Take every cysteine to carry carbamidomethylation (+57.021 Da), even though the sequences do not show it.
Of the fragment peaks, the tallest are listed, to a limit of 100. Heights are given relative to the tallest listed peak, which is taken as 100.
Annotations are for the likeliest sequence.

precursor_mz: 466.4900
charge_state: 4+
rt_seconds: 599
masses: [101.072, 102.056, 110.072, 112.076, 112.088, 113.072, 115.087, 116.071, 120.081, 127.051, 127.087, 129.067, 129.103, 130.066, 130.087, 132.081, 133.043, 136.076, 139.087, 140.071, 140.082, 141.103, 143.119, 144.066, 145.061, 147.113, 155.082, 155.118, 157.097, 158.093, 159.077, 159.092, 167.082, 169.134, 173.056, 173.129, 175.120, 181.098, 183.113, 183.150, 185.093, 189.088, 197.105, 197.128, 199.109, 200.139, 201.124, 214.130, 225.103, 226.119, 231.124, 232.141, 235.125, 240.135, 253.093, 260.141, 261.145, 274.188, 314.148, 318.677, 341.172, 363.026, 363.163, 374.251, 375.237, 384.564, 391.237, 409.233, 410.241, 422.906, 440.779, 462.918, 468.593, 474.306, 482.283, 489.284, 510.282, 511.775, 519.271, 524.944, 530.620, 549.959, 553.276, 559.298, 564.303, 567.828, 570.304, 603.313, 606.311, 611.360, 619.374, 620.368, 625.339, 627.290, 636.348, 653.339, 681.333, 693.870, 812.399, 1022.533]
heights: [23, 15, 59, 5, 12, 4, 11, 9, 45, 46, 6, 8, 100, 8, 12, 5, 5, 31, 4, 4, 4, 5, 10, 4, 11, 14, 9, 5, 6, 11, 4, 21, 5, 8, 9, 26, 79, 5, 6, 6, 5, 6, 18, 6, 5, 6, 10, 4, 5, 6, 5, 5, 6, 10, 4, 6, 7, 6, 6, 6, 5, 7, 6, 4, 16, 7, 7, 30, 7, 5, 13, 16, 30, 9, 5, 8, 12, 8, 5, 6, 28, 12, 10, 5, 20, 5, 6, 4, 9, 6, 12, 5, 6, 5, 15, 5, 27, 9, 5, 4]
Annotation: y1 = 175.120 | y2 = 274.188 | y3 = 375.237 | y4 = 474.306 | y5 = 611.360 | y7(2+) = 440.779 | y9(3+) = 384.564 | y10(3+) = 422.906 | y11(3+) = 468.593 | y12(3+) = 530.620 | y13(3+) = 564.303 | b2 = 173.056 | y1-17 = 158.093 | y8-18(2+) = 489.284 | y9-17(2+) = 567.828 | y10-17(2+) = 625.339 | y11-17(2+) = 693.870 | a2 = 145.061 | immonium H = 110.072 | immonium R-17 = 112.088 | immonium W = 159.092
Peptide matches:
#1 GDTWHDRDRIHVTVR: 0.99
Elemental formula: C79H123N29O24
Calculated monoisotopic mass: 1861.9296 Da
Precursor mass error: +0.7 ppm
Share of listed intensity explained: 31%
Source protein: Nuclear RNA export factor 1 (NXF1, Q9UBU9)
Protein positions: 83-97
Protein's organism: Homo sapiens
Measured neutral mass: 1861.931 Da
Order taken from the database: G1-D2, R7-D8, R9-I10

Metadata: The sample was sourced from Homo sapiens. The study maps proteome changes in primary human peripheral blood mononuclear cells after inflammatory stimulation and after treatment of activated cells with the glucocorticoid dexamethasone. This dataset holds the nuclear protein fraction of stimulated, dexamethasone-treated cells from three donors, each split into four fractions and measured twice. Experimental condition: material: peripheral blood mononuclear cells; treatment: inflammatory stimulation plus dexamethasone; extract: nuclear proteins; method: Q Exactive LC-MS/MS. Peptides were generated by digestion with trypsin. Method used for fragmentation: HCD.